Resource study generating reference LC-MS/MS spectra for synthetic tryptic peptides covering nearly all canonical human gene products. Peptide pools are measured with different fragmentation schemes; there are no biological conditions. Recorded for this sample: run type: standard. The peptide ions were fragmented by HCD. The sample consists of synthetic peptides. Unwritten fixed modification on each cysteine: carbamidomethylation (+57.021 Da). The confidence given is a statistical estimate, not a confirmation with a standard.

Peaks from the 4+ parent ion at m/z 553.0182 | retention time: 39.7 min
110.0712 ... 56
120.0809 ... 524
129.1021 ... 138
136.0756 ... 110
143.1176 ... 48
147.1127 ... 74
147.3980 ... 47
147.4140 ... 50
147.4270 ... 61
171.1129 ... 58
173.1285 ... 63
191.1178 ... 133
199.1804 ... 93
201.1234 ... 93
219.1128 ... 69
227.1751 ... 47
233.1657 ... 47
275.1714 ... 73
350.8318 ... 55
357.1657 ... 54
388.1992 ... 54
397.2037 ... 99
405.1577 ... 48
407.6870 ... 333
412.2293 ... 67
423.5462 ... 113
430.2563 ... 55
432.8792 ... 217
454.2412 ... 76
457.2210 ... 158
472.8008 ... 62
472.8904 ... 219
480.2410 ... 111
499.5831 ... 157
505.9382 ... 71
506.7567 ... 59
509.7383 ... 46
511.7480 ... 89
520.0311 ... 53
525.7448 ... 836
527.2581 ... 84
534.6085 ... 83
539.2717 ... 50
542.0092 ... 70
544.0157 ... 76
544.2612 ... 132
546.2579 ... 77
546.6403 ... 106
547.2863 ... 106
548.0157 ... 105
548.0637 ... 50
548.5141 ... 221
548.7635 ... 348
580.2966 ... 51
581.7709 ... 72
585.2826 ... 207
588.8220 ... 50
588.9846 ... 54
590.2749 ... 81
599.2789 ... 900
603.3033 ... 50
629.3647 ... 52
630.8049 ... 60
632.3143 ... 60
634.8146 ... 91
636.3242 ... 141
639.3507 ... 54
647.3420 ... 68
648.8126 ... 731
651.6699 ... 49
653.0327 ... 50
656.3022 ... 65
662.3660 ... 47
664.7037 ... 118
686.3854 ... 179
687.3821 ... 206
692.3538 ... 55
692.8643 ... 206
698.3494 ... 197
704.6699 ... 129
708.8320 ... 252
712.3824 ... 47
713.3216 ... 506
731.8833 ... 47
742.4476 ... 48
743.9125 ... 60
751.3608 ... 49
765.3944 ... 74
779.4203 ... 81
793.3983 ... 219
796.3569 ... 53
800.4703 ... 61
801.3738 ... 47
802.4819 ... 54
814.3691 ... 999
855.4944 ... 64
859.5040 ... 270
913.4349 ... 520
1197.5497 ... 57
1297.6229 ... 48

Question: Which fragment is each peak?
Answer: y1 = 147.1127, y2 = 275.1714, y3 = 412.2293, y4 = 527.2581, y5 = 656.3022, y6 = 713.3216, y6++ = 357.1657, y7 = 814.3691, y7++ = 407.6870, y8 = 913.4349, y8++ = 457.2210, y9++ = 506.7567, y10++ = 580.2966, y12++ = 708.8320, y12+++ = 472.8904, y18+++ = 704.6699, b6 = 692.3538, b7 = 793.3983, b7++ = 397.2037, b9++ = 525.7448, b10 = 1197.5497, b10++ = 599.2789, b11++ = 648.8126, b12++ = 698.3494, y1-H2O = 129.1021, y7-H2O = 796.3569, b7-H2O++ = 388.1992, b10-H2O++ = 590.2749, p-H2O++++ = 548.5141, p-NH3++++ = 548.7635, int(VT-CO) = 173.1285, int(VT) = 201.1234, int(PCF) = 405.1577, imm H = 110.0712, imm F = 120.0809

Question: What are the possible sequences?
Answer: PGFRFSTPCFVVTGEDHQK
Conf.: 99%

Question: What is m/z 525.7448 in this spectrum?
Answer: m/z 525.7448 = b9++; the first 9 residues (PGFRFSTPC), charge 2+.

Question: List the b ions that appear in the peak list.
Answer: b6, b7, b9, b10, b11 and b12.

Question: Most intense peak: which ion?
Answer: m/z: 814.3691 | Ion: y7 | Description: the last 7 residues (TGEDHQK), charge 1+